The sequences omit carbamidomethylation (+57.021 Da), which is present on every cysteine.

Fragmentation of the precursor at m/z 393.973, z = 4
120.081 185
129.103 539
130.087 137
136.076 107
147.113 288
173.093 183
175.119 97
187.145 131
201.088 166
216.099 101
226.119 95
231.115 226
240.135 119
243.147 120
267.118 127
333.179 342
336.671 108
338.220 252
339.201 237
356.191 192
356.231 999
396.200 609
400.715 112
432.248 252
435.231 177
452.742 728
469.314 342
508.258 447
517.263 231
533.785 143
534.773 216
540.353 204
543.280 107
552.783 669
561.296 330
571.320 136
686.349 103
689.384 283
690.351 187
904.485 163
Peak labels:
y1 +K 147.113
y3 +GE 333.179
y4 +V 432.248
y5 +E 561.296
y6 +K 689.384
y8 +SQ 904.485
y8²⁺ 452.742
y9²⁺ +E 517.263
y10²⁺ +A 552.783
b2 +KN 243.147
b3 +I 356.231
b4 +L 469.314
b5 +A 540.353
b10²⁺ 571.320
y1-H2O 129.103
y1-NH3 130.087
y5-H2O 543.280
y7-NH3²⁺ 400.715
y9-H2O²⁺ 508.258
b2-NH3 226.119
b3-H2O 338.220
b3-NH3 339.201
internal-AE-CO 173.093
internal-AE 201.088
internal-SQ 216.099
Proposed peptide: KNILAESQKEVGEK
Reliability: confident
Molecular formula: C67H117N19O24; Calculated mass: 1571.8519 Da; Bonds covered: 10 of 13; Source protein: Myosin light chain kinase 2, skeletal/cardiac muscle (MYLK2, Q9H1R3); Residues: 197-210; Measured neutral mass: 1571.863 Da

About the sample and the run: Species: Homo sapiens. Fragmentation type: HCD.